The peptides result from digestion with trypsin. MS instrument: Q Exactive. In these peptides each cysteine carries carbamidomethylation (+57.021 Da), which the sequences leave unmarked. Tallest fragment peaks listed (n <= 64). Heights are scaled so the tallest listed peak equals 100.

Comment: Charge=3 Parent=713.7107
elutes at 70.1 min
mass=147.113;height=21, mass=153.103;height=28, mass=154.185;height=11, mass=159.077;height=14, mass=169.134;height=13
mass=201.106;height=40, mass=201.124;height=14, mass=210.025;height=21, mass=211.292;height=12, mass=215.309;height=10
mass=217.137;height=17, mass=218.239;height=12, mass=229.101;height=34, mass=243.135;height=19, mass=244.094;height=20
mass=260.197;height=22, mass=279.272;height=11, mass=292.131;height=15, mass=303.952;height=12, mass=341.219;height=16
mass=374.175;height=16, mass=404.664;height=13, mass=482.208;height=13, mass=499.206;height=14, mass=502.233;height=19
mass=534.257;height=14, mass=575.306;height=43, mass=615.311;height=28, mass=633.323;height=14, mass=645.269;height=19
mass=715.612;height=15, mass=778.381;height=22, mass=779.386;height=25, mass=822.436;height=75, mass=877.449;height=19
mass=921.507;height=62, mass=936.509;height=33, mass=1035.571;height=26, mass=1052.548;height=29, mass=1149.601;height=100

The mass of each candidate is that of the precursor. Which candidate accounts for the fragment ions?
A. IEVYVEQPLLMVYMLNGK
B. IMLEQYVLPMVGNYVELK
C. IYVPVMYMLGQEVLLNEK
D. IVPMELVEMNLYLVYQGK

The answer is IMLEQYVLPMVGNYVELK, option B. Matches among the b and y ions: 2 for A, 9 for B, 1 for C and 1 for D.

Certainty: 0.98
Peak identities: y1 147.113, internal PM-CO 201.106, a2 217.137, internal PM 229.101, internal LE 243.135, y2 260.197, internal QY 292.131, internal MLE 374.175, internal MLEQ 502.233, internal LEQY 534.257, y10²⁺ 575.306, b6 778.381, y7 822.436, b7 877.449, y8 921.507, y9 1052.548, y10 1149.601